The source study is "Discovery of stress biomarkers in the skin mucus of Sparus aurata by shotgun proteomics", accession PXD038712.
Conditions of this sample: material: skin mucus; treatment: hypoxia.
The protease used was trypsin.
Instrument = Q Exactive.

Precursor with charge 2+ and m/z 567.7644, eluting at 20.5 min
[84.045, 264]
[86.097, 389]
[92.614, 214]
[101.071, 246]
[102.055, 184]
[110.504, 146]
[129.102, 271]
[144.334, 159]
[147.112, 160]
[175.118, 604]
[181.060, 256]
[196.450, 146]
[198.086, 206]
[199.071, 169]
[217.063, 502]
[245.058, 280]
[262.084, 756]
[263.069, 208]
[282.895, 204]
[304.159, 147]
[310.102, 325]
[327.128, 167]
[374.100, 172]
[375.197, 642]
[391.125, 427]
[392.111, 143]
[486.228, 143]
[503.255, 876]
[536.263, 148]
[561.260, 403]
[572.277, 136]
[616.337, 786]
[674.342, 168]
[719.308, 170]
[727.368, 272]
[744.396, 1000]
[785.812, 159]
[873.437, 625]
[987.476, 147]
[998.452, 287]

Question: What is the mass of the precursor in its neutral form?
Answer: Taking the proton mass 1.00728 off the m/z and then multiplying by 2 gives 1133.514 Da.

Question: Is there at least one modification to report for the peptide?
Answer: Yes; oxidation on M1.

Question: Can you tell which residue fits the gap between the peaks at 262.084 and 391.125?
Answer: Measured gap 129.041 versus residue mass 129.043: a match to glutamate (E).

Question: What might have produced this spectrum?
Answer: {"M[+15.9949]NEQLQAER": "99%"}

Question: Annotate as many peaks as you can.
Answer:
imm E-H2O	84.05
imm L/I	86.10
imm Q	101.07
imm E	102.06
y1	175.12
b2-CH4SO	198.09
b2-NH3	245.06
b2	262.08
y2	304.16
b3-CH4SO	327.13
b3-NH3	374.10
y3	375.20
b3	391.13
y4-NH3	486.23
y4	503.26
y5	616.34
y6-NH3	727.37
y6	744.40
y7	873.44
y8	987.48